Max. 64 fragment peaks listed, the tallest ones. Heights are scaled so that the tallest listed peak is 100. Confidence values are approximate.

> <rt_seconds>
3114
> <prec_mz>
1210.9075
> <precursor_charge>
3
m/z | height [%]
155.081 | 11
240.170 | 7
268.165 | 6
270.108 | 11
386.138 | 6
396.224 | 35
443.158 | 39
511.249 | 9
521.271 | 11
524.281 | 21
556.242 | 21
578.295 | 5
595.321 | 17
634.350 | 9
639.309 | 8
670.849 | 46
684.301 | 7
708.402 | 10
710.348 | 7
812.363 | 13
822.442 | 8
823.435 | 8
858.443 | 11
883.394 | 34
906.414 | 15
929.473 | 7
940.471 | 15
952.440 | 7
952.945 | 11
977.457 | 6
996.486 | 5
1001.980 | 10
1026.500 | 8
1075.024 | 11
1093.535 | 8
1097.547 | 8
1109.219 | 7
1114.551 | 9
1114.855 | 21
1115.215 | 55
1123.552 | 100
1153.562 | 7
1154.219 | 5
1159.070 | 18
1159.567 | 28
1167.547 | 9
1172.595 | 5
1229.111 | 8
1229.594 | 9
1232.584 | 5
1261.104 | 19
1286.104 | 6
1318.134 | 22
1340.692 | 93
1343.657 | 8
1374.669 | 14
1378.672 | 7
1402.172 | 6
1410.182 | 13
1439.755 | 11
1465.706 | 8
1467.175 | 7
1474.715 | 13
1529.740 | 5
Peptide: (ac)-MDPGLQQALNGM(ox)APPGDTAMHVPAGSVASHLGTTSR (confidence 99%)
Mods: acetylation on the N-terminus and oxidation on M12 | Elemental formula: C151H244N46O52S3 | Monoisotopic mass: 3629.7025 Da | Mass error: -0.5 ppm | Share of listed intensity explained: 72% | Backbone bonds with an ion: 21 of 35 | Observed mass: 3629.701 Da
Matched peaks: 155.081 -> int PG | 268.165 -> int PGL | 270.108 -> int DPG | 386.138 -> b(3) | 396.224 -> int PGLQ | 443.158 -> b(4) | 521.271 -> y(5) | 524.281 -> int PGLQQ | 556.242 -> b(5) | 578.295 -> y(12)-NH3^2 | 595.321 -> int PGLQQA | 634.350 -> y(6) | 670.849 -> y(14)^2 | 684.301 -> b(6) | 812.363 -> b(7) | 858.443 -> y(8) | 883.394 -> b(8) | 929.473 -> y(9) | 940.471 -> y(19)^2 | 996.486 -> b(9) | 1026.500 -> y(21)^2 | 1075.024 -> y(22)^2 | 1114.551 -> y(23)-H2O^2 | 1123.552 -> y(23)^2 | 1159.070 -> y(24)^2 | 1159.567 -> y(24)^2 iso1 | 1167.547 -> b(11) | 1172.595 -> y(12) | 1232.584 -> y(25)^2 | 1261.104 -> y(26)^2 | 1318.134 -> y(27)^2 | 1340.692 -> y(14) | 1374.669 -> y(28)^2 | 1410.182 -> y(29)^2 | 1439.755 -> y(15) | 1465.706 -> y(30)-NH3^2 | 1529.740 -> y(31)-NH3^2

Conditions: The origin of the sample is Homo sapiens. Proteins were proteolysed with trypsin. Fragmentation was done with HCD.